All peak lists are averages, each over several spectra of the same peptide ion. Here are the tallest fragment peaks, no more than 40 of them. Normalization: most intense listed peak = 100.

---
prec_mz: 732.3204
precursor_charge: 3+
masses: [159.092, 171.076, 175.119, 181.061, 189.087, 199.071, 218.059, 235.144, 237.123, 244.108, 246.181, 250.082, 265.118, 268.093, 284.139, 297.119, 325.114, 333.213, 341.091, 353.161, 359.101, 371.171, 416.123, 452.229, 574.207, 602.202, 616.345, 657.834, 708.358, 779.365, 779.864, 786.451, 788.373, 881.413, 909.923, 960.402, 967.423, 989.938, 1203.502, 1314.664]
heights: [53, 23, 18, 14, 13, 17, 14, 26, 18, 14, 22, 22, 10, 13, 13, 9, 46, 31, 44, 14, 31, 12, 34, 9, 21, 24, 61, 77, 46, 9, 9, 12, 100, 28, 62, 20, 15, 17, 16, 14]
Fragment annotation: 159.092: imm. W; 189.087: a2; 199.071: b2-H2O; 218.059: internal C[Carbamidomethyl]G; 244.108: internal GW; 246.181: y2; 284.139: internal PW; 333.213: y3; 353.161: internal PWS-H2O; 359.101: b3-H2O; 371.171: internal PWS; 416.123: b4-H2O; 602.202: b5-H2O; 616.345: y5; 657.834: y11^2; 708.358: y12^2; 779.365: y13-H2O^2; 779.864: y13-NH3^2; 786.451: y7; 788.373: y13^2; 881.413: y14^2; 909.923: y15^2; 989.938: y16^2; 1314.664: y11
Sequence: ESC[Carbamidomethyl]GWC[Carbamidomethyl]TPC[Carbamidomethyl]RDGLPWSVK
Probability: 0.99
Runners-up: none
PTMs: carbamidomethylation on C3, carbamidomethylation on C6 and carbamidomethylation on C9 | Chemical formula: C93H139N27O29S3 | Monoisotopic mass: 2193.9394 Da | Explained intensity: 69% | Bond coverage: 10 of 17 | Species: Escherichia coli | Residues the ladder does not order: E1-S2, P8-D11, G12-L13, P14-W15, V17-K18

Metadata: The sample derives from Escherichia coli. The peptide ions were fragmented by HCD.